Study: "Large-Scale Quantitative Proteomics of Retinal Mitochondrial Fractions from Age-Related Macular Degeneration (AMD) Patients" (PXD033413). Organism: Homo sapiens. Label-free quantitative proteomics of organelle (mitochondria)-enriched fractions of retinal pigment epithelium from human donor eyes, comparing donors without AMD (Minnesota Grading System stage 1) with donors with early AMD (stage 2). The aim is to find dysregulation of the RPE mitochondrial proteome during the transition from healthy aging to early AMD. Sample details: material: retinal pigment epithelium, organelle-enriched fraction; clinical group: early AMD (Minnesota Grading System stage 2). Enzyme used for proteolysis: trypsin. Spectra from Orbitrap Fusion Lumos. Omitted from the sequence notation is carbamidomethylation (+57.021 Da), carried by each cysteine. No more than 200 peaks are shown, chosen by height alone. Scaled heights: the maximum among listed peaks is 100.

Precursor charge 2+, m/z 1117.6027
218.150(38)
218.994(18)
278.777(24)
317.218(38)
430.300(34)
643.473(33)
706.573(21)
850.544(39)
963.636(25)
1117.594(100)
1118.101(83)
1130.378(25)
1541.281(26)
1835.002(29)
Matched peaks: 218.150 y2 | 317.218 y3 | 430.300 y4 | 850.544 y8 | 963.636 y9 | 1835.002 y16
Plausible peptides:
1. ISQAEEEDQQLLGHLLLVAK | 90%
Elemental formula: C98H164N26O33
Error: -2.0 ppm
Species: Homo sapiens